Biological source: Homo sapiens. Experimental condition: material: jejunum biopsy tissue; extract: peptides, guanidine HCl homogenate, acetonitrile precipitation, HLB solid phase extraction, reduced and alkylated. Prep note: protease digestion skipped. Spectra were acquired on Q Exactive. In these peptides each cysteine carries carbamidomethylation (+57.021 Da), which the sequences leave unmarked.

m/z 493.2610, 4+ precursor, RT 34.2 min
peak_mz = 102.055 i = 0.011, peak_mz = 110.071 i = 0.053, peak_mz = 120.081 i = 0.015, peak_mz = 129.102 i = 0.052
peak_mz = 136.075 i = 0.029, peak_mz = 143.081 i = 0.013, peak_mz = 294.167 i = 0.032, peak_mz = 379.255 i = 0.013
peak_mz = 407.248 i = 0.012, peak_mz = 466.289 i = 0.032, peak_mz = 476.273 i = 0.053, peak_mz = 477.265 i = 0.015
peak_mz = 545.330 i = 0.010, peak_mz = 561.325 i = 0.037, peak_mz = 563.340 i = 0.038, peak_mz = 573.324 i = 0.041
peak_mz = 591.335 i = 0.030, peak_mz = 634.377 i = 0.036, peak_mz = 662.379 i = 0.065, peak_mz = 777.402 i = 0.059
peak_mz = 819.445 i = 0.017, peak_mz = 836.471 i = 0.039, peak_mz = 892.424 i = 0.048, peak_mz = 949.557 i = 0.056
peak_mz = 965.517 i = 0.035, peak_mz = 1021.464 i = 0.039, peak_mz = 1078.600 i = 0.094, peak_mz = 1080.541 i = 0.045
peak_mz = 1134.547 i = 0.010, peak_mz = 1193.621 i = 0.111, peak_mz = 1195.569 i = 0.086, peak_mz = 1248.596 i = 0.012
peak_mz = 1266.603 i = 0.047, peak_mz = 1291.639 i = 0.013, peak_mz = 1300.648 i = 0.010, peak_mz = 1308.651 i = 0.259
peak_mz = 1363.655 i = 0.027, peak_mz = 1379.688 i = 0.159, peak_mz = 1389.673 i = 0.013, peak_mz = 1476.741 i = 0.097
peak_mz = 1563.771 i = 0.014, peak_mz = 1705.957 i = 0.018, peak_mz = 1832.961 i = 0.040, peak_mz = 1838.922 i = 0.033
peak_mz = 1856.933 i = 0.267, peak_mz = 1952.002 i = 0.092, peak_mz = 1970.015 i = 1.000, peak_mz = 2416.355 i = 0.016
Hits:
* HRLSPADDELYQRTRI	0.99
Mods: none
Formula: C84H136N28O27
Monoisotopic mass: 1969.0130 Da
Intensity explained: 74%
Backbone bonds with an ion: 11 of 15
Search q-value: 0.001
Source protein: NADH dehydrogenase [ubiquinone] 1 alpha subcomplex assembly factor 3 (NDUFAF3, Q9BU61)
Location: 32-47
Order not shown by the fragments: Y11-R15
Assignments:
precursor	1970.015
y10	1308.651
y11	1379.688
y9	1193.621
y12	1476.741
y8	1078.600
b6	662.379
b7	777.402
y7	949.557
imm. H	110.071
b4-H2O	476.273
b8	892.424
b5-H2O	573.324
y15	1832.961
y6	836.471
b9	1021.464
a5	563.340
a6	634.377
b15	1838.922
b2	294.167
b5	591.335
imm. Y	136.075
y6-NH3	819.445
y13	1563.771
a3	379.255
b3	407.248
imm. E	102.055
b10	1134.547